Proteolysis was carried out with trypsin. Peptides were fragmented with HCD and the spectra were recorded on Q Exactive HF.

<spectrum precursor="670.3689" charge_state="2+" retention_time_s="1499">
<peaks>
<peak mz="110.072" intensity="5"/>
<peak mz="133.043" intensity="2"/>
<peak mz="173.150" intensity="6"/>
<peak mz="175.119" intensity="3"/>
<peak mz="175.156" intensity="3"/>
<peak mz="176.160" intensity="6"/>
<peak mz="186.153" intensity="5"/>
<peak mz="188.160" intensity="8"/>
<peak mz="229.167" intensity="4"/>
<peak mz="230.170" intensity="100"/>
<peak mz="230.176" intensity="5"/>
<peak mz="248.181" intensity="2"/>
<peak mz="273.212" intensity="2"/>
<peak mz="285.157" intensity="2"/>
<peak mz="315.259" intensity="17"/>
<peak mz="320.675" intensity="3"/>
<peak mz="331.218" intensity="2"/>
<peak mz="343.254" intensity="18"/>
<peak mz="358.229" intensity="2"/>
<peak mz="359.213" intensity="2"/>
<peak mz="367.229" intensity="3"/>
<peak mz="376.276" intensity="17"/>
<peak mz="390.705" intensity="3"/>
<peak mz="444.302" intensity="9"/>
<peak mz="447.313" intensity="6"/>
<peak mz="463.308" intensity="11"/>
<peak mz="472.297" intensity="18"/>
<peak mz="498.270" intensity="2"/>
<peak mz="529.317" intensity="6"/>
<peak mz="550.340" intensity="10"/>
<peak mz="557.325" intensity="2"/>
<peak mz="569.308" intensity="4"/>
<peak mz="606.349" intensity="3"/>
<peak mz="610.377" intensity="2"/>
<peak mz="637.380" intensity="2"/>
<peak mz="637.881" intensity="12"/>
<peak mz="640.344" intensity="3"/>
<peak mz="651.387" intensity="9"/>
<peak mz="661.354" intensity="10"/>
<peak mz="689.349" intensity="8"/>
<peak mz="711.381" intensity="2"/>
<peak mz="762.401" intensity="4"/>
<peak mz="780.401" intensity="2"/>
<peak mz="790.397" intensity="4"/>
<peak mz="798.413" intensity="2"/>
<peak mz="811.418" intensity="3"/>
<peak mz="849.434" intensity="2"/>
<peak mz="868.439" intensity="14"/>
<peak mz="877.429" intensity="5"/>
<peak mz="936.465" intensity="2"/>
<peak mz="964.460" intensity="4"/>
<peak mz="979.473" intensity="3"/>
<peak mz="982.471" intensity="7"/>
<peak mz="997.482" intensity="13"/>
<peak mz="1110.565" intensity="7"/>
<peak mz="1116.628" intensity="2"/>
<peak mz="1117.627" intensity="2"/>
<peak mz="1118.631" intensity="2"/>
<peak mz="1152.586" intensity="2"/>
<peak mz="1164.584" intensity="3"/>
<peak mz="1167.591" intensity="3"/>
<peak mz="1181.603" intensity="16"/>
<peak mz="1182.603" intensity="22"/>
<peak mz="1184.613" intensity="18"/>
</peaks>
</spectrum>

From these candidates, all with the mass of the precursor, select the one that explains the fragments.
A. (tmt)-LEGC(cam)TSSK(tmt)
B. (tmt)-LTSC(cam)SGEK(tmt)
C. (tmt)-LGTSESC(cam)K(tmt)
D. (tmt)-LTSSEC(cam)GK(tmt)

(tmt)-LEGC(cam)TSSK(tmt) (A). Matched b and y ions by option: 14 for A, 5 for B, 4 for C and 5 for D.

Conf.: 0.99
Peak assignments: y1 = 376.276, y2 = 463.308, y3 = 550.340, y4 = 651.387, y5 = 811.418, y6 = 868.439, y7 = 997.482, b1 = 343.254, b2 = 472.297, b3 = 529.317, b4 = 689.349, b5 = 790.397, b6 = 877.429, b7 = 964.460, y7-H2O = 979.473, a1 = 315.259, a2 = 444.302, a4 = 661.354, a5 = 762.401, a6 = 849.434, a7 = 936.465, immonium C(cam) = 133.043, whole tag = 230.170
Further peaks fit a co-eluting peptide: (tmt)-HMAAASAEC(cam)QNYAK(tmt) (3+), giving y2 = 447.313, b2 = 498.270, b3 = 569.308, y3 = 610.377, b4 = 640.344, b5 = 711.381, b6 = 798.413